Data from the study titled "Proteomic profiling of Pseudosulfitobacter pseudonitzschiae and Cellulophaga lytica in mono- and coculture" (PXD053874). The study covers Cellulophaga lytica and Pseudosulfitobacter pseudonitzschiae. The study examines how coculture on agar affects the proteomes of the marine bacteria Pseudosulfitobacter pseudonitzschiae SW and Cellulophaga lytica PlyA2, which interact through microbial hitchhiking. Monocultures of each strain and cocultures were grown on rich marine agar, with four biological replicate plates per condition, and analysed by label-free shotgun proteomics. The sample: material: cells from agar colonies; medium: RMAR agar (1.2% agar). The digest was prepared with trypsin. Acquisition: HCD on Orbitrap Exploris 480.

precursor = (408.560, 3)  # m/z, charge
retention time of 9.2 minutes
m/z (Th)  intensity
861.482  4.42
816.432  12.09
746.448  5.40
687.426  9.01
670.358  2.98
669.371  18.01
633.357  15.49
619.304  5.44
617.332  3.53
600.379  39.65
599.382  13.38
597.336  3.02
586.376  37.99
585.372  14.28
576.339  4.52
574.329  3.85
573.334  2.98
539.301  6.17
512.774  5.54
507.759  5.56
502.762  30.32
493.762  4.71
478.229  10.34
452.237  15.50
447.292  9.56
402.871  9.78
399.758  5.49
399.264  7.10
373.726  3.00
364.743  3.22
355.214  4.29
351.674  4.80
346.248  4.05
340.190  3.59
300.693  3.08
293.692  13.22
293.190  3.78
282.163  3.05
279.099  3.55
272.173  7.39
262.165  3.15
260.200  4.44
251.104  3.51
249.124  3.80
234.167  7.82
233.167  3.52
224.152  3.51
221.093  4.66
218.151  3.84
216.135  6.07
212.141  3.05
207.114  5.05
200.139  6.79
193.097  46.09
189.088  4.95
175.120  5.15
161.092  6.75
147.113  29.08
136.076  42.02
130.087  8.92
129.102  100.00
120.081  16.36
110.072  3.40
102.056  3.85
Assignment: AKYDIGETAKK
Match confidence: 99%
Also possible: -
PTMs: none
Chemical formula: C54H90N14O18
Monoisotopic mass: 1222.6558 Da
Intensity explained: 37%
Protein: Beta-galactosidase (Celly_0405, F0RIB4)
Protein positions: 474-484
Precursor neutral mass: 1222.658 Da
Order not fixed by the main ion series: A1-K2, A9-K10
Explained peaks: 102.056 E immonium | 129.102 y1-18 | 130.087 y1-17 | 136.076 Y immonium | 147.113 y1 | 200.139 b2 | 224.152 y4(2+) | 346.248 y3 | 373.726 y7(2+) | 447.292 y4 | 478.229 b4 | 512.774 y9(2+) | 576.339 y5 | 633.357 y6 | 746.448 y7 | 861.482 y8